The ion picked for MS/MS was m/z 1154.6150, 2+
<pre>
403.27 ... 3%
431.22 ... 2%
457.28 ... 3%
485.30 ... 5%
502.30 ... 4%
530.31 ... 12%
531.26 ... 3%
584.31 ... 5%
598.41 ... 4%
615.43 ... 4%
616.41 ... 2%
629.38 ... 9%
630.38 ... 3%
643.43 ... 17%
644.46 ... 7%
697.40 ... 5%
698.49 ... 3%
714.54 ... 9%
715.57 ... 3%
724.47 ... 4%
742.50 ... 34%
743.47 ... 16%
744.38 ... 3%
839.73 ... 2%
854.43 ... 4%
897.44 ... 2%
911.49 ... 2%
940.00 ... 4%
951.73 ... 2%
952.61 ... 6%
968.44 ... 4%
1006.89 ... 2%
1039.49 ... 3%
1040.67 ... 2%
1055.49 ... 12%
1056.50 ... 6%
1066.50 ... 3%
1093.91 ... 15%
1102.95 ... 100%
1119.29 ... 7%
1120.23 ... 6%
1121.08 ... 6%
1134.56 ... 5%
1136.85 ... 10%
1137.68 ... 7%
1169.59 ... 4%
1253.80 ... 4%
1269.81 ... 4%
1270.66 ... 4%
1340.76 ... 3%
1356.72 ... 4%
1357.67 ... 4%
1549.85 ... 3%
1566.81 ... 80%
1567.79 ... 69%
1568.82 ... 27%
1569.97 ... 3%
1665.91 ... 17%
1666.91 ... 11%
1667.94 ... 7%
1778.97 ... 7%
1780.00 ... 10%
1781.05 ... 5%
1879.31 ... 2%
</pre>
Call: GPYLVIVPLSTLSNWSSEFAK
Confidence: probable
Chemical formula: C109H166N24O31
Monoisotopic mass: 2307.2151 Da
Mass error: +0.2 ppm
Bond coverage: 8 of 20
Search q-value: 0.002
Protein: Transcription regulatory protein SNF2 (SNF2, P22082)
Position in protein: 817-837
Species: Saccharomyces cerevisiae
Measured neutral mass: 2307.215 Da
Residues whose order the peaks leave open: G1-L4, P8-L9, S10-L12, W15-K21
Ion assignments:
<pre>
403.27 ... 3% [a4]
431.22 ... 2% [b4]
457.28 ... 3% [?]
485.30 ... 5% [?]
502.30 ... 4% [a5]
530.31 ... 12% [b5]
531.26 ... 3% [b5 13C]
584.31 ... 5% [?]
598.41 ... 4% [?]
615.43 ... 4% [a6]
616.41 ... 2% [?]
629.38 ... 9% [?]
630.38 ... 3% [?]
643.43 ... 17% [b6]
644.46 ... 7% [b6 13C]
697.40 ... 5% [?]
698.49 ... 3% [?]
714.54 ... 9% [a7]
715.57 ... 3% [?]
724.47 ... 4% [b7-H2O]
742.50 ... 34% [b7]
743.47 ... 16% [b7 13C]
744.38 ... 3% [?]
839.73 ... 2% [?]
854.43 ... 4% [y7]
897.44 ... 2% [?]
911.49 ... 2% [?]
940.00 ... 4% [?]
951.73 ... 2% [?]
952.61 ... 6% [b9]
968.44 ... 4% [y8]
1006.89 ... 2% [?]
1039.49 ... 3% [?]
1040.67 ... 2% [?]
1055.49 ... 12% [y9]
1056.50 ... 6% [y9 13C]
1066.50 ... 3% [?]
1093.91 ... 15% [?]
1102.95 ... 100% [?]
1119.29 ... 7% [?]
1120.23 ... 6% [?]
1121.08 ... 6% [?]
1134.56 ... 5% [?]
1136.85 ... 10% [?]
1137.68 ... 7% [?]
1169.59 ... 4% [?]
1253.80 ... 4% [b12]
1269.81 ... 4% [?]
1270.66 ... 4% [?]
1340.76 ... 3% [b13]
1356.72 ... 4% [y12]
1357.67 ... 4% [y12 13C]
1549.85 ... 3% [y14-NH3]
1566.81 ... 80% [y14]
1567.79 ... 69% [y14 13C]
1568.82 ... 27% [?]
1569.97 ... 3% [?]
1665.91 ... 17% [y15]
1666.91 ... 11% [y15 13C]
1667.94 ... 7% [?]
1778.97 ... 7% [y16]
1780.00 ... 10% [y16 13C]
1781.05 ... 5% [?]
1879.31 ... 2% [?]
</pre>

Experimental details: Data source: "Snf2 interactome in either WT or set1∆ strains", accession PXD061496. The sample derives from Saccharomyces cerevisiae. Experimental condition: material: Snf2-GFP affinity purification; extract: GFP nanobody pull-down, in-gel trypsin digest. Proteolysis: trypsin. The experiment used Orbitrap Fusion as its mass spectrometer. Fragment masses are of low resolution, good to about 0.5 m/z.